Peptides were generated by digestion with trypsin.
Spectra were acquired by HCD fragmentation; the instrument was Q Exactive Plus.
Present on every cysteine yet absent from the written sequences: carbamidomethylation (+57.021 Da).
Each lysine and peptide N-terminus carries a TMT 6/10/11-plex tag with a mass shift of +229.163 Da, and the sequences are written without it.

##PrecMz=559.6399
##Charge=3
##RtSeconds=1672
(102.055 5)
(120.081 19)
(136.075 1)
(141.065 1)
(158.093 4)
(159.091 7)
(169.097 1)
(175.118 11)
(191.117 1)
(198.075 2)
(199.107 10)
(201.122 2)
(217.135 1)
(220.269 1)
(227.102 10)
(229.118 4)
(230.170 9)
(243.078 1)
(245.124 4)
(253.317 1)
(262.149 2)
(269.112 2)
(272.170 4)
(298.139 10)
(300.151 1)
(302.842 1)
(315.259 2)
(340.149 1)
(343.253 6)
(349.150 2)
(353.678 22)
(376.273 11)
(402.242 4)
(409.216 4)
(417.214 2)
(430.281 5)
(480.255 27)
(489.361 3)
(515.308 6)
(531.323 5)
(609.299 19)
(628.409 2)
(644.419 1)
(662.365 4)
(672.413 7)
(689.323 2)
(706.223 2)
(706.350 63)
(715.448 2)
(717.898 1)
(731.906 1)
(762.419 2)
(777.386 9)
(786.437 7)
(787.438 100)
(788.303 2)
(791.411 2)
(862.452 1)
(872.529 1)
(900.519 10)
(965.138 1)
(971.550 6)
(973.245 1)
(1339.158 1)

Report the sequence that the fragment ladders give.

The precursor at m/z 559.6399, charge 3+, has a neutral mass of 1675.898 Da.

y ions: C-terminus first, starting mass water plus a proton (19.018):
y1 175.118: +156.100 = R
y2 262.149: +87.031 = S
y3 409.216: +147.067 = F
y4 480.255: +71.039 = A
y5 609.299: +129.044 = E
y6 706.350: +97.051 = P
y7 777.386: +71.036 = A
Remainder from the last y ion to MH+: 899.52 = an open gap

b series, reading in from the N-terminus, initial value a proton (1.007):
b1 343.253: +342.246 = L/I with the terminal +229.16
b2 430.281: +87.028 = S
b4 672.413: +242.132 = a gap that may be E + L/I (this step gives no order)
b5 787.438: +115.025 = D
b6 900.519: +113.081 = L/I
b7 971.550: +71.031 = A

These singly charged ions give only part of the sequence: LS<gap 242.132>DLAPEAFSR. L stands for leucine or isoleucine, which have the same mass.

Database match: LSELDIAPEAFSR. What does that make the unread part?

242.132 Da is EL, whose residues add up to 242.127.
Its calculated mass is 1675.898 Da, and the precursor gives 1675.898.

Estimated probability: 99%
Assigned peaks: 787.438 -> b5; 706.350 -> y6; 480.255 -> y4; 353.678 -> y6++; 120.081 -> F immonium; 609.299 -> y5; 175.118 -> y1; 199.107 -> internal PE-CO; 900.519 -> b6; 227.102 -> internal PE; 298.139 -> internal APE; 777.386 -> y7; 230.170 -> intact tag; 672.413 -> b4; 971.550 -> b7; 343.253 -> b1; 102.055 -> E immonium; 430.281 -> b2; 158.093 -> y1-NH3; 409.216 -> y3; 245.124 -> y2-NH3; 229.118 -> internal LD; 201.122 -> internal LD-CO; 689.323 -> y6-NH3; 315.259 -> a1; 262.149 -> y2; 169.097 -> internal AP; 872.529 -> a6; 644.419 -> a4